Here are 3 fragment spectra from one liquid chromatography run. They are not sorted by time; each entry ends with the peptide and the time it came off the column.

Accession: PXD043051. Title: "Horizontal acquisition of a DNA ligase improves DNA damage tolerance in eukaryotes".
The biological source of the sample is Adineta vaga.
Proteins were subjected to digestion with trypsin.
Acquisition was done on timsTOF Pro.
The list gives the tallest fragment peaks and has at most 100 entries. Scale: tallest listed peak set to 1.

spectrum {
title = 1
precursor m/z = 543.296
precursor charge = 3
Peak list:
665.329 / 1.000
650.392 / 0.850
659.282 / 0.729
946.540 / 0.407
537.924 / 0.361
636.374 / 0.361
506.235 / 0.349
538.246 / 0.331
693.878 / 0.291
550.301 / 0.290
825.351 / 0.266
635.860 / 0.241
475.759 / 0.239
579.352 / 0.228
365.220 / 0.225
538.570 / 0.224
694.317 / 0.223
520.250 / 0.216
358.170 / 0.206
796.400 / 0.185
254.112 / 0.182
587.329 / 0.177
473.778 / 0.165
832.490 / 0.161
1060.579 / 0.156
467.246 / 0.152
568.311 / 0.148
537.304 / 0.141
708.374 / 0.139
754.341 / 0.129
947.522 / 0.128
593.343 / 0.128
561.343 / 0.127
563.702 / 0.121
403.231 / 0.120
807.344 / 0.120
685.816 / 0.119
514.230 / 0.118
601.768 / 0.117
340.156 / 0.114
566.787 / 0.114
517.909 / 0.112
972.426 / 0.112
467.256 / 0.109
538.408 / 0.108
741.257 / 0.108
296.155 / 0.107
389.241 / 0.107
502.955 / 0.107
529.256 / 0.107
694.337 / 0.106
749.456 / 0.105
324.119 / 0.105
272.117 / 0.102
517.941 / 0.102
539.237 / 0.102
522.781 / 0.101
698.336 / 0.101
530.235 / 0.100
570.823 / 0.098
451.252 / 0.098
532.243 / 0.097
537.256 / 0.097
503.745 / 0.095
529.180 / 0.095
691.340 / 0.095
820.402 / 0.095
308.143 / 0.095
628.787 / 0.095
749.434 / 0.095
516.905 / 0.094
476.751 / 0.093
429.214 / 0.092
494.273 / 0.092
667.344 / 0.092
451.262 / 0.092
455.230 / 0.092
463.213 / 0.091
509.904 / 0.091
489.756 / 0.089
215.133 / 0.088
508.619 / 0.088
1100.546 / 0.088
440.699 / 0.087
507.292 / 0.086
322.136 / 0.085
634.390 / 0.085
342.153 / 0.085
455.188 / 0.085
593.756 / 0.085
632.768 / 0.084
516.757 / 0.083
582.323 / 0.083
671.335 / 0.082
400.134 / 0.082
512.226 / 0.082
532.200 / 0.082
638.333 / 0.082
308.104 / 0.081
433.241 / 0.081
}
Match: NKDPINNT(-h2o)VATLFAK
Chance of being right: 90%
Matched peaks:
340.16  b(3)-H2O
358.17  b(3)
365.22  y(3)
455.23  b(4)
473.78  y(9)++
489.76  b(9)++
516.76  b(10)-NH3++
537.30  p-H2O+++
550.30  b(5)-H2O
561.34  y(5)-H2O
566.79  b(11)-H2O++
568.31  b(5)
579.35  y(5)
587.33  y(11)++
635.86  y(12)++
650.39  y(6)
665.33  b(6)-NH3
749.46  y(7)
796.40  b(7)
832.49  y(8)
946.54  y(9)
1060.58  y(10)
RT: 57.5 min

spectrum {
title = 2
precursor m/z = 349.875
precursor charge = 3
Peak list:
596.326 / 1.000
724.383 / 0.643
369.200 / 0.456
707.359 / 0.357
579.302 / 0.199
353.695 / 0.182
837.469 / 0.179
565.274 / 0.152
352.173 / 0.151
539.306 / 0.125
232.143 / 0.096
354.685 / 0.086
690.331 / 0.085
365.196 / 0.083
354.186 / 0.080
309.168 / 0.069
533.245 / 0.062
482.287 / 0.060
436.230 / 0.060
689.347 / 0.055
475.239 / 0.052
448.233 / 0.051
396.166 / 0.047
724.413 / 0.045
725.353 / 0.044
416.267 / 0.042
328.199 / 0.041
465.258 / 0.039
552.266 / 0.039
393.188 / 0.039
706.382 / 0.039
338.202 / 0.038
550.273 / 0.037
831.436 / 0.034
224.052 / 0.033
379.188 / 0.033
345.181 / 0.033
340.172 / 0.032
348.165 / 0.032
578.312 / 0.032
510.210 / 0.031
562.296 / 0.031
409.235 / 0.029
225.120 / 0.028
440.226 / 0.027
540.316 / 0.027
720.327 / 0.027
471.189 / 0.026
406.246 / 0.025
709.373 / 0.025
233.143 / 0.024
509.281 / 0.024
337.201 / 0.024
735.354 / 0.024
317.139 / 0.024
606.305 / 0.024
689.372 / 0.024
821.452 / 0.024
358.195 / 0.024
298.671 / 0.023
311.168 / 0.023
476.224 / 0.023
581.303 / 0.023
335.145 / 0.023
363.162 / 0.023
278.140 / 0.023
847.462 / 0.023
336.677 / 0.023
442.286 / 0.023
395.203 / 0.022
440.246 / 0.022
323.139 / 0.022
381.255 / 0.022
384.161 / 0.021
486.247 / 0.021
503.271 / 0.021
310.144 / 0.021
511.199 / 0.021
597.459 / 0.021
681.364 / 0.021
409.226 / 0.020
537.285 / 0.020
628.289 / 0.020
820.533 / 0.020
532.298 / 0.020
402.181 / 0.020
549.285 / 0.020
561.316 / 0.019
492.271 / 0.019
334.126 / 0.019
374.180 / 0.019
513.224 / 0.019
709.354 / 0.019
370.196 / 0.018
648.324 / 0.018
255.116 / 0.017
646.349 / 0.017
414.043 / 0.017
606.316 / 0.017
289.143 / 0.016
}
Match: PILQGGIHGR
Chance of being right: 99%
Matched peaks:
232.14  y(2)
298.67  y(6)++
352.17  y(3)-NH3
354.19  y(7)-NH3++
365.20  GGIH internal
369.20  y(3)
465.26  y(4)-NH3
482.29  y(4)
539.31  y(5)
579.30  y(6)-NH3
596.33  y(6)
707.36  y(7)-NH3
724.38  y(7)
837.47  y(8)
RT: 15.3 min

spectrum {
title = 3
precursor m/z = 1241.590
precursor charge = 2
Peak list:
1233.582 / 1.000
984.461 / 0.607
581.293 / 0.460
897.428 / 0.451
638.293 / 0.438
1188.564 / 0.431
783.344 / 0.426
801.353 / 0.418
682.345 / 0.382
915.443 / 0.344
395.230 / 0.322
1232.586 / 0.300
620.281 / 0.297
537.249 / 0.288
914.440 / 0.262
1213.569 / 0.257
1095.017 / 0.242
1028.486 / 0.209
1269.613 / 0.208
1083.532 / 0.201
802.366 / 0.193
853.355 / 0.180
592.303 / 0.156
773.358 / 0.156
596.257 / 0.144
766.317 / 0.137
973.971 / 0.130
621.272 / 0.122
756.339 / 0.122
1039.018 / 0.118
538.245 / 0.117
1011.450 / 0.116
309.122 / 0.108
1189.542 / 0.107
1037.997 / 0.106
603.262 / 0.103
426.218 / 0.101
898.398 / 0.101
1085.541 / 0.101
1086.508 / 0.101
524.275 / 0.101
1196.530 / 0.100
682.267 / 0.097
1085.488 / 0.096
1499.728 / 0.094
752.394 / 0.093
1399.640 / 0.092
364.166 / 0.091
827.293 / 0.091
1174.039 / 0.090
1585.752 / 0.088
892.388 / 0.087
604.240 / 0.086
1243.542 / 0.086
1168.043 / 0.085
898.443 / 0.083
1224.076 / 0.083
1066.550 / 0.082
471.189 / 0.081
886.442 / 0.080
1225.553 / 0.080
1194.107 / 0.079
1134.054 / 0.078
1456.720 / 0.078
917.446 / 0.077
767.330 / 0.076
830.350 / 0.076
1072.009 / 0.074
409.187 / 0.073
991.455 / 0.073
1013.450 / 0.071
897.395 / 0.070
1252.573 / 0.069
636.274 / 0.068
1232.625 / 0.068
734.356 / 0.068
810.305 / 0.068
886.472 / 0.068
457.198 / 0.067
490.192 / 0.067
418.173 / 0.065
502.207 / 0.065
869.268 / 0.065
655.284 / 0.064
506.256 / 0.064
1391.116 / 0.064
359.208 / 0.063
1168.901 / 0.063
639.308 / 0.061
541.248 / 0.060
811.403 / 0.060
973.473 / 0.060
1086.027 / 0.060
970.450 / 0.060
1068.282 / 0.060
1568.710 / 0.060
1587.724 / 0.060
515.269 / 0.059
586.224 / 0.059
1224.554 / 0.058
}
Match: FFNQTYINGQWVSSQTGETFK
Chance of being right: 99%
Matched peaks:
395.23  y(3)
409.19  b(3)
506.26  y(4)-H2O
524.28  y(4)
537.25  b(4)
581.29  y(5)
620.28  b(5)-H2O
621.27  b(5)-NH3
638.29  b(5)
682.35  y(6)
773.36  a(6)
783.34  b(6)-H2O
801.35  b(6)
886.44  a(7)
897.43  y(8)
914.44  b(7)
973.47  y(17)++
973.97  y(17)++ iso1
984.46  y(9)
1011.45  b(8)-NH3
1028.49  b(8)
1083.53  y(10)
1085.49  b(9)
1086.03  y(19)-NH3++
1168.04  y(20)++
1196.53  b(10)-NH3
1213.57  b(10)
1232.59  p-H2O++
1252.57  y(11)-NH3
1269.61  y(11)
1399.64  b(11)
1568.71  y(14)
1585.75  b(13)
RT: 71.8 min